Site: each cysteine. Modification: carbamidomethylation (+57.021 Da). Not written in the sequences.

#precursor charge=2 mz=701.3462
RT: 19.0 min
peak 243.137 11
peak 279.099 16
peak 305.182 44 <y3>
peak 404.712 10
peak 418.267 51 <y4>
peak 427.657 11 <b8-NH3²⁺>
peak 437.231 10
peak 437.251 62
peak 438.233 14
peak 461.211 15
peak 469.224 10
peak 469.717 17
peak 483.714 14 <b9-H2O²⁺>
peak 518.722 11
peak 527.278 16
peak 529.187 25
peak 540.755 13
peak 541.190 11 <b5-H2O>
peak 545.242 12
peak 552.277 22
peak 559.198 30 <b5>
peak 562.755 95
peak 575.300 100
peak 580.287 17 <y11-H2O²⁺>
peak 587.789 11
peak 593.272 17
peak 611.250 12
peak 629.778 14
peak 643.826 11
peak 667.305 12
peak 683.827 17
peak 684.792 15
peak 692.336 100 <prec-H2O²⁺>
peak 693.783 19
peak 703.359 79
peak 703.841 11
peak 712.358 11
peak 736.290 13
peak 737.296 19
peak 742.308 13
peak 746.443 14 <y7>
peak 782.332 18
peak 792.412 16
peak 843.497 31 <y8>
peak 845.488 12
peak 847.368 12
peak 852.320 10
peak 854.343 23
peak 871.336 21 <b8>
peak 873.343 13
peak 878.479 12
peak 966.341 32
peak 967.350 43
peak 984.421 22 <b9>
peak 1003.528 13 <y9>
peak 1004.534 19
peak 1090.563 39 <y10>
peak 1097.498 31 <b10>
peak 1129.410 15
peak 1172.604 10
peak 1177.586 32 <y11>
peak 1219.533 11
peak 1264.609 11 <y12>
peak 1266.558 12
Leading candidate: HSSSCPTNILSAK (confidence 99%)
Precursor mass error: +4.3 ppm
Explained intensity: 33%
Backbone bonds with an ion: 9 of 12
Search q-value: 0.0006
Observed mass: 1400.678 Da
Residues whose order the peaks leave open: T7-N8, S11-K13
Further peaks fit a co-eluting peptide: YDADRDDDYVR [z=2] - b2 279.099, y3 437.251, y4 552.277, y5 667.305, b6 736.290, y6 782.332, b8 966.341, b9 1129.410

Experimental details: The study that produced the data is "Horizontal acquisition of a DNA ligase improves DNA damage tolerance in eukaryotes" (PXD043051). Sample organism: Adineta vaga. Sample details: material: whole animal soluble protein extract. The enzyme used for digestion was trypsin. MS/MS acquired on timsTOF Pro.